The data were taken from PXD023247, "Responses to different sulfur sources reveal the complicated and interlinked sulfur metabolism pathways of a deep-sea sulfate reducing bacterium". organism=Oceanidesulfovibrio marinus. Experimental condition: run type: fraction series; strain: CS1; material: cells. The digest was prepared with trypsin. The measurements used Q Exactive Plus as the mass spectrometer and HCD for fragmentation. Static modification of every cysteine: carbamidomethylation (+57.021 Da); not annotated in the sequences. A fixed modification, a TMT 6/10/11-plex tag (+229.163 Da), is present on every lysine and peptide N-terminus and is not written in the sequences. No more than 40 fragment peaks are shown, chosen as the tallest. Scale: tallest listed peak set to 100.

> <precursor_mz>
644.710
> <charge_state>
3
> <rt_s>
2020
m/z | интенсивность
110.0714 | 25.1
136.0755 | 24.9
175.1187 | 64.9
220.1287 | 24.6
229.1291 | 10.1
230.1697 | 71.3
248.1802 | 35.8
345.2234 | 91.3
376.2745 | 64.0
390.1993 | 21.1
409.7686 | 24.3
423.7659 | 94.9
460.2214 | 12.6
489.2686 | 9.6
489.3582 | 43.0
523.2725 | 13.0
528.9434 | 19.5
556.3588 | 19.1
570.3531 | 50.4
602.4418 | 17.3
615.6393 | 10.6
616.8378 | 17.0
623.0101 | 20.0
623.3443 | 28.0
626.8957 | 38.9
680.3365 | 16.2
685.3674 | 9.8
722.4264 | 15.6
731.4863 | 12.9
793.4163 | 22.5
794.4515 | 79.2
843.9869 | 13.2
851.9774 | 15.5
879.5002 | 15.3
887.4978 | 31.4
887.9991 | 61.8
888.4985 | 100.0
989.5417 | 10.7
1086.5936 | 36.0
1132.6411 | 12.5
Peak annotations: y1 = 175.12 | y3 = 345.22 | y6 = 680.34 | y7 = 793.42 | y9 = 989.54 | y10 = 1086.59 | y11^2 = 722.43 | b1 = 390.20 | b2 = 489.27 | b3^2 = 423.77 | b6^2 = 570.35 | b7^2 = 626.90 | b10^2 = 794.45 | b11^2 = 843.99 | b12^2 = 879.50 | y2-NH3 = 229.13 | Y immonium = 136.08 | whole tag = 230.17
Sequences that fit:
  CVKPPVIYGDVAR | 0.99
Modifications: only the fixed ones | Chemical formula: C82[13C]8H148N20[15N]2O22S | Cleavages seen: 9 of 12 | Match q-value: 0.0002 | Protein's organism: Oceanidesulfovibrio marinus | Precursor neutral mass: 1931.108 Da